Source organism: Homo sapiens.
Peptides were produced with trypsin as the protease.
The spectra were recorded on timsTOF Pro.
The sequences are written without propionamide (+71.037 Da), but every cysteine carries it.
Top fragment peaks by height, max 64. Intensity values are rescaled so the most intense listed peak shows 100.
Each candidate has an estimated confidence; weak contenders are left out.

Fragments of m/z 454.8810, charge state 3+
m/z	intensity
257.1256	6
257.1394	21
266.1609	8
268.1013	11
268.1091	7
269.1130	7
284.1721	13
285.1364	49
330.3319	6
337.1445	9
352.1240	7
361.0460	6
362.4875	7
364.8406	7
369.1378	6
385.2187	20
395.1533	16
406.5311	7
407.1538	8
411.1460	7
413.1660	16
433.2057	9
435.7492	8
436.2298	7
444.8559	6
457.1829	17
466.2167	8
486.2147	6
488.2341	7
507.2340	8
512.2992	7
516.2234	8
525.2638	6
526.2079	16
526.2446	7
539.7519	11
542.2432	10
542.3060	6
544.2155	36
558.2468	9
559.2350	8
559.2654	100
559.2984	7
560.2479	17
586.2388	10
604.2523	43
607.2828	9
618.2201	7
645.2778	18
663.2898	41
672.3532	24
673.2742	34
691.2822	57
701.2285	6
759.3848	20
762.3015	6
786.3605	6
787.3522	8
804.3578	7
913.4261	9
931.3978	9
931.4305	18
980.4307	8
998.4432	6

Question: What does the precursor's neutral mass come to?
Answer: The m/z less the proton mass (1.00728), all multiplied by 3, is 1361.621 Da.

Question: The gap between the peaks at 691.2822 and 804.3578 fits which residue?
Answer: A gap of 113.0756 fits leucine or isoleucine (L/I), residue mass 113.0841.

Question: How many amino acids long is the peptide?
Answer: 11 residues in total.

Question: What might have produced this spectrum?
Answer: FHFGDSLCTHK (prob. 99%)

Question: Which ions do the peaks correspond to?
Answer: 559.27 = y4; 691.28 = b6; 285.14 = b2; 604.25 = b5; 663.29 = a6; 673.27 = b6-H2O; 672.35 = y5; 257.14 = a2; 759.38 = y6; 385.22 = y3; 931.43 = y8; 457.18 = int. HFGD; 284.17 = y2; 539.75 = y9(2+); 586.24 = b5-H2O; 542.24 = y4-NH3; 913.43 = y8-H2O; 337.14 = b6-H2O(2+); 466.22 = y8(2+); 266.16 = y2-H2O; 407.15 = int. FGDS; 526.24 = int. LCTH; 804.36 = b7; 786.36 = b7-H2O

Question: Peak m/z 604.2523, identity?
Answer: Ion b5 is the peak at m/z 604.2523: the first 5 residues (FHFGD), charge 1+.

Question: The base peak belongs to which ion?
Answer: m/z 559.2654 is due to y4, that is, the last 4 residues (CTHK), charge 1+.

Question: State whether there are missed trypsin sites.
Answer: Zero.

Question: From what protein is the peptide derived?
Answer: Mitochondrial-processing peptidase subunit beta (PMPCB, O75439), residues 258 to 268.